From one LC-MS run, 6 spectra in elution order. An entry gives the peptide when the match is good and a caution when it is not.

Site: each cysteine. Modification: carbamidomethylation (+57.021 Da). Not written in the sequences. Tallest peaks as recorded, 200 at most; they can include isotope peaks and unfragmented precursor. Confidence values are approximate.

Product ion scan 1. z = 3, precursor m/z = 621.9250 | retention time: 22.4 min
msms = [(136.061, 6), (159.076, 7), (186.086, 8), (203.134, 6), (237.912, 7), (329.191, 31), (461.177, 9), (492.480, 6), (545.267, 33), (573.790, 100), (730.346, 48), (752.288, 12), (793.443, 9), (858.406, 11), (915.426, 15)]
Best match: ADS[Phospho]SGHSQVGQGQSEGPR (confidence 30%); else ADSS[Phospho]GHSQVGQGQSEGPR (confidence 30%); else ADSSGHS[Phospho]QVGQGQSEGPR (confidence 25%)
Positional isomers that this scan does not fully resolve.
Measured neutral mass: 1862.753 Da
Peak labels (first sequence): a2 (159.076), int. GQ (186.086), y3 (329.191), y5 (545.267), y7 (730.346), b8-H3PO4 (752.288), y8 (858.406), y9 (915.426)

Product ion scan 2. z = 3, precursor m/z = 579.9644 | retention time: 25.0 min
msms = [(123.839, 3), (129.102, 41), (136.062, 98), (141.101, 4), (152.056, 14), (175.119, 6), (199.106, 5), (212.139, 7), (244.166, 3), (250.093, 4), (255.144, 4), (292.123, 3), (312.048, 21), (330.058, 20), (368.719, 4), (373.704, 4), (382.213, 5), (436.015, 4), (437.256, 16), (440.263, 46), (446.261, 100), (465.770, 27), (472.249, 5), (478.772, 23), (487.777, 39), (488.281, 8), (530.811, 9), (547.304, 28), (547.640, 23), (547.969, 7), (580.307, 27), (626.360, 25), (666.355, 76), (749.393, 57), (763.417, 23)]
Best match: RAEVLGHKT[Phospho]PEPAPR (confidence 90%)
Calculated mass: 1736.8723 Da
Share of listed intensity explained: 59%
Measured neutral mass: 1736.871 Da
Peak labels: y1 (175.119), y2-NH3 (255.144), b7-NH3++ (373.704), b7++ (382.213), b8-H2O++ (437.256), y4 (440.263), b8++ (446.261), b9-H3PO4++ (487.777), b9-H3PO4++ iso1 (488.281), prec-H3PO4+++ (547.304), prec-H3PO4+++ iso1 (547.640), prec-H3PO4+++ iso2 (547.969), b6 (626.360), y6 (666.355), y7-H3PO4 (749.393), b7 (763.417)

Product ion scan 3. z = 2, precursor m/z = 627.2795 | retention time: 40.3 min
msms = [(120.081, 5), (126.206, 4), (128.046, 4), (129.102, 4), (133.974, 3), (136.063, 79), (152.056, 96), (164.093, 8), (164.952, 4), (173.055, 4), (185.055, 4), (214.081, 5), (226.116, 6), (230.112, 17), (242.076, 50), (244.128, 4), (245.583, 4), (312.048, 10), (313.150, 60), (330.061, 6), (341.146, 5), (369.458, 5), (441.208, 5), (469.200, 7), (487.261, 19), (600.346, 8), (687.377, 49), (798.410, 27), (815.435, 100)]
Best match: QPSGAES[Phospho]GTLAR (confidence 75%); else QPSGAESGT[Phospho]LAR (confidence 5%)
Positional isomers that this scan does not fully resolve.
Measured neutral mass: 1252.544 Da
Peak labels (first sequence): b2 (226.116), b3 (313.150), b5 (441.208)

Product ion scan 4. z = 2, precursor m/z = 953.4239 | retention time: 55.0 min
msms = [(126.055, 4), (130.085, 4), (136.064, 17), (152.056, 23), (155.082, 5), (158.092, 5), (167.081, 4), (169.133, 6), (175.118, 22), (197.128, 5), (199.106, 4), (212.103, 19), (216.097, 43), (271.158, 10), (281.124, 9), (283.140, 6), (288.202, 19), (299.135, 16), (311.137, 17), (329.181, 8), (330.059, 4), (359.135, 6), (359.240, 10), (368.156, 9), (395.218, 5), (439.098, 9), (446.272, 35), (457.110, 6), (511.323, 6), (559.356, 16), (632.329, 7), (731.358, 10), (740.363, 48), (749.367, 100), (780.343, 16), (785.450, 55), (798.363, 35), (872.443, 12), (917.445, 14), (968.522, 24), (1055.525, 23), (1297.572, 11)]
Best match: [Gln->pyro-Glu]-QAGAPGGSSGSGGS[Phospho]PELSALR (confidence 85%)
Calculated mass: 1904.8265 Da
Share of listed intensity explained: 56%
Measured neutral mass: 1904.833 Da
Peak labels: a2 (155.082), y1-NH3 (158.092), y1 (175.118), a3 (212.103), a4 (283.140), y2 (288.202), int. PGGS (299.135), b4 (311.137), y3 (359.240), y4 (446.272), y5 (559.356), y17-H3PO4++ (749.367), y7 (785.450), y17++ (798.363), y10-H3PO4 (968.522), y13 (1297.572)

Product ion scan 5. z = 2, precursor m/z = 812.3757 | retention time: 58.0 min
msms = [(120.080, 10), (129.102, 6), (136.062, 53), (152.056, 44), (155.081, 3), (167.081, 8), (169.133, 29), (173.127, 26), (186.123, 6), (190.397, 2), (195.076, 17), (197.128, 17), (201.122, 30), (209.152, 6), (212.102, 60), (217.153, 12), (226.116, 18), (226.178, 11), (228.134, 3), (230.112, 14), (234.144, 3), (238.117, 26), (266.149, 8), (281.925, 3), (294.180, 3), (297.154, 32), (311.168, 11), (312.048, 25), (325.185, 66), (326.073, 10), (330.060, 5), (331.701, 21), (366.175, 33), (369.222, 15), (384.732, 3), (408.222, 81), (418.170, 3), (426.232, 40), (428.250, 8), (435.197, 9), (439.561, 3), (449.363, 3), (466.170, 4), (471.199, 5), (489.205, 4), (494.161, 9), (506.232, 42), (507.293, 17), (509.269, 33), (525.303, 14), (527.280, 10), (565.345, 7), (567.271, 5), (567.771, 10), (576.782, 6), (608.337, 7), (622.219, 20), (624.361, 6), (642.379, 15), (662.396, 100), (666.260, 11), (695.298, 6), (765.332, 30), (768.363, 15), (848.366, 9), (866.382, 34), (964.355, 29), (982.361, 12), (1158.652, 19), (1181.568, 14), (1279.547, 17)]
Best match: ASS[Phospho]PAQCVTPVQTVV (confidence 70%); else AS[Phospho]SPAQCVTPVQTVV (confidence 15%)
Positional isomers that this scan does not fully resolve.
Measured neutral mass: 1622.737 Da
Peak labels (first sequence): y2 (217.153), b3 (326.073), y4-H2O (428.250), a5 (466.170), b5 (494.161), b6 (622.219), y6-H2O (624.361), y6 (642.379), b9-H2O (964.355), b9 (982.361)

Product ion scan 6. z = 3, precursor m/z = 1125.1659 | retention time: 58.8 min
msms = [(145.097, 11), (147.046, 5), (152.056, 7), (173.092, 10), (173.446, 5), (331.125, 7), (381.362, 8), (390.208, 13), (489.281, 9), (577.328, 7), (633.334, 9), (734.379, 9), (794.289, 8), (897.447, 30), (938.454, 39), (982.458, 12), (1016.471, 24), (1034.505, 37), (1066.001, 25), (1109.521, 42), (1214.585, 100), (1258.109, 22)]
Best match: TATNDEESPLSVSS[Phospho]PEGTGTWLHYTSGVGTGR (confidence 65%); else TATNDEESPLSVS[Phospho]SPEGTGTWLHYTSGVGTGR (confidence 15%)
Positional isomers that this scan does not fully resolve.
Measured neutral mass: 3372.476 Da
Peak labels (first sequence): a2 (145.097), b2 (173.092), int. TND (331.125), y4 (390.208), y5 (489.281), y7 (633.334), y8 (734.379), y9 (897.447), y18++ (938.454), y20-H3PO4++ (1016.471), y10 (1034.505), y21-H3PO4++ (1066.001), y22-H3PO4++ (1109.521), y24-H3PO4++ (1214.585), y25-H3PO4++ (1258.109)

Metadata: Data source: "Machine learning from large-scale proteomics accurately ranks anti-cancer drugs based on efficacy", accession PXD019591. Source organism: Homo sapiens. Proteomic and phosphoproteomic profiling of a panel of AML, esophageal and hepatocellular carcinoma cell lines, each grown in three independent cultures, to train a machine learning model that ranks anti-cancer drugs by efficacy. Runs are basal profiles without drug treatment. Recorded for this sample: material: cancer cell line. The proteins were cleaved with trypsin. Spectra were acquired on Q Exactive Plus.